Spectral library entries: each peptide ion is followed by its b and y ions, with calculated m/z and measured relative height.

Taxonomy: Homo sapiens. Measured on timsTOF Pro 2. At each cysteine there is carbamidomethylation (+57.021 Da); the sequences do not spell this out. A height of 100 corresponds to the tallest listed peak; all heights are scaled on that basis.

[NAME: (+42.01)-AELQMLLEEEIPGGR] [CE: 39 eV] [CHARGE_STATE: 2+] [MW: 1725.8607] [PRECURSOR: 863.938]
# mz, I, ion
243.098, 49, b2
289.162, 14, y3
356.182, 54, b3
386.215, 100, y4
484.240, 42, b4
499.299, 38, y5
615.281, 37, b5
628.341, 20, y6
728.365, 40, b6
757.384, 39, y7
841.449, 51, b7
886.427, 23, y8
970.491, 33, b8
999.511, 21, y9
1099.534, 22, b9
1112.595, 24, y10
1228.577, 29, b10
1243.635, 31, y11
1341.661, 10, b11
1371.694, 5, y12

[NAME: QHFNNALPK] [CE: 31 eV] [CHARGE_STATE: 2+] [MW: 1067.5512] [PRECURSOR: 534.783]
# mz, I, ion
244.166, 56, y2
266.125, 64, b2
413.193, 48, b3
428.287, 48, y4
527.236, 39, b4
542.330, 22, y5
641.279, 63, b5
656.373, 51, y6
712.316, 100, b6
803.441, 51, y7
825.400, 49, b7
940.500, 51, y8

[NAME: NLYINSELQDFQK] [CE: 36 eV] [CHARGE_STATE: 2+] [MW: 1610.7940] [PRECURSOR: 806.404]
# mz, I, ion
228.134, 67, b2
391.198, 82, b3
422.240, 61, y3
504.282, 78, b4
537.267, 100, y4
618.325, 12, b5
665.325, 55, y5
705.357, 57, b6
778.409, 43, y6
834.399, 86, b7
907.452, 36, y7
947.483, 32, b8
994.484, 68, y8
1075.542, 57, b9
1108.527, 32, y9
1190.569, 64, b10
1221.611, 21, y10
1337.637, 24, b11
1384.674, 12, y11

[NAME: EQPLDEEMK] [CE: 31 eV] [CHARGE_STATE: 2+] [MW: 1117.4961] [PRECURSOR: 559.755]
# mz, I, ion
258.108, 10, b2
278.153, 5, y2
355.161, 5, b3
407.196, 4, y3
536.238, 8, y4
651.265, 29, y5
712.315, 1, b6
764.349, 7, y6
841.357, 3, b7
861.402, 100, y7

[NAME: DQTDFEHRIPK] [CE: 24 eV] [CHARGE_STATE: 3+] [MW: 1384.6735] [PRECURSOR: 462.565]
# mz, I, ion
244.093, 42, b2
244.166, 30, y2
325.708, 46, y5^2
345.140, 8, b3
463.764, 21, y7^2
513.351, 19, y4
521.277, 26, y8^2
571.801, 100, y9^2
607.236, 17, b5
620.291, 16, b10^2
635.831, 23, y10^2
650.410, 15, y5
779.452, 8, y6
926.521, 9, y7
1142.595, 4, y9

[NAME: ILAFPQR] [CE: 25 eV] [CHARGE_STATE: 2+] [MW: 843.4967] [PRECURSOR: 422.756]
# mz, I, ion
227.175, 9, b2
298.213, 8, b3
400.230, 19, y3
547.299, 15, y4
618.336, 100, y5
731.420, 29, y6

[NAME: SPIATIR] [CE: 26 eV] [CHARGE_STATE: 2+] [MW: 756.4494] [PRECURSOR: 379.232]
# mz, I, ion
288.203, 20, y2
298.176, 9, b3
369.213, 7, b4
389.251, 41, y3
460.288, 100, y4
470.261, 4, b5
573.372, 83, y5
583.345, 8, b6
670.425, 12, y6

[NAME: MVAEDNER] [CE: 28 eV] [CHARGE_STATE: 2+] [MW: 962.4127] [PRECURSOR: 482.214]
# mz, I, ion
302.153, 15, b3
418.204, 15, y3
533.231, 13, y4
662.274, 30, y5
733.311, 100, y6
832.380, 29, y7

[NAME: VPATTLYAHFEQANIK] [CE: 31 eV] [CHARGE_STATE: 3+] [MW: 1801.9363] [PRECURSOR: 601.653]
# mz, I, ion
445.277, 33, y4
477.756, 55, b9^2
493.756, 57, y8^2
573.336, 87, y5
702.378, 21, y6
715.359, 100, b13^2
717.872, 68, y12^2
746.408, 21, b7
768.396, 83, y13^2
803.915, 69, y14^2
817.445, 43, b8
849.446, 30, y7
852.441, 67, y15^2
954.504, 9, b9
986.505, 28, y8
1057.542, 43, y9
1220.606, 8, y10
1333.690, 31, y11
1434.738, 8, y12

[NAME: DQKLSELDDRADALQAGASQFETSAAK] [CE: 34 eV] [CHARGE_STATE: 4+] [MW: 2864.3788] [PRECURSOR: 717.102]
# mz, I, ion
289.187, 14, y3
372.188, 9, b3
376.219, 19, y4
377.193, 30, y7^2
441.222, 15, y8^2
477.267, 49, y5
484.738, 22, y9^2
485.272, 16, b4
522.746, 20, b9^2
548.767, 15, y11^2
572.304, 9, b5
584.286, 14, y12^2
600.796, 18, b10^2
606.309, 66, y6
636.315, 11, b11^2
648.315, 14, y13^2
693.828, 21, b12^2
701.346, 11, b6
729.347, 100, b13^2
753.378, 66, y7
785.889, 58, b14^2
814.430, 9, b7
833.408, 11, y17^2
849.918, 29, b15^2
881.436, 26, y8
885.437, 23, b16^2
913.948, 40, b17^2
949.466, 15, b18^2
968.468, 44, y9
992.982, 14, b19^2
1026.485, 13, y20^2
1039.505, 21, y10
1057.011, 9, b20^2
1096.527, 11, y11
1130.546, 7, b21^2
1167.564, 16, y12
1200.585, 8, b10
1295.623, 10, y13
1570.771, 9, b14